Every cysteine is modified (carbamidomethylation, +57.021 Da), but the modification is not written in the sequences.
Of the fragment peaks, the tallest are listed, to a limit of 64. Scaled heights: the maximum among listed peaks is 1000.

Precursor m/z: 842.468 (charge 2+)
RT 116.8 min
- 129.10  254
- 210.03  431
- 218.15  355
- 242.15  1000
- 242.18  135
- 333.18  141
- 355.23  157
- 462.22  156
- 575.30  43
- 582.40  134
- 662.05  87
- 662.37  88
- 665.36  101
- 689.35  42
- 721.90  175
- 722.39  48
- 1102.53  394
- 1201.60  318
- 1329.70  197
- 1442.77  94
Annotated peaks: 218.15: y2 +AK, 333.18: y3 +D, 462.22: y4 +E, 575.30: y5 +I, 1102.53: y10, 1201.60: y11 +V, 1329.70: y12 +K, 665.36: y12^2+, 1442.77: y13 +I, 721.90: y13^2+, 242.15: b2 +LQ, 355.23: b3 +I, 582.40: b5 +KV, 129.10: y1-H2O, 242.18: internal IK
Sequence: LQIKVNEQGVIEDAK, 99%
Modifications: none; Formula: C73H126N20O25; Bond coverage: 8 of 14; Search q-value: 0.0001; From protein: Iron-sulfur cluster assembly scaffold protein IscU (iscU, Q88PK7); Protein positions: 43-57; Stretches of unproven order: L1-Q2, N6-V10, A14-K15

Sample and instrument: Taxon: Pseudomonas putida KT2440. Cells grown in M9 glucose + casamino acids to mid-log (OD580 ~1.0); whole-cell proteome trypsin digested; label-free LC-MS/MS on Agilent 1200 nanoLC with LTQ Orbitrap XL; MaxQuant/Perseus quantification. Sample details: strain: PaW85 (KT2440 isogenic); material: whole cells; genotype: truA deletion; medium: M9 glucose + casamino acids; time: mid-log phase. The proteins underwent trypsin digestion. The experiment used LTQ Orbitrap XL as its mass spectrometer.